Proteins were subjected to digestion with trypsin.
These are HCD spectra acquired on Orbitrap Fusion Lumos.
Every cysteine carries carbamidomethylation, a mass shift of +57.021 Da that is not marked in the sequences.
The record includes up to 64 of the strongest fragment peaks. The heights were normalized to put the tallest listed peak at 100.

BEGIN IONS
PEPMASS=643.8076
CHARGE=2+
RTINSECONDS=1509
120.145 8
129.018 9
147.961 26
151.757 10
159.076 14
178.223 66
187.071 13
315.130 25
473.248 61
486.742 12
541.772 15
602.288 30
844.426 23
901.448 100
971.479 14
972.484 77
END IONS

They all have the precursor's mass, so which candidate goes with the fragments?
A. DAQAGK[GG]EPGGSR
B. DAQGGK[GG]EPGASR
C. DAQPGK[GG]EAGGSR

Answer: A
Ion types: b and y; matched: 8 for A, 4 for B and 4 for C.

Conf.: high, 99%
Annotation: y8 901.448, y9 972.484, y5 473.248, y6 602.288, b3 315.130, y7 844.426, y10-H2O++ 541.772, a2 159.076, b2 187.071, y9++ 486.742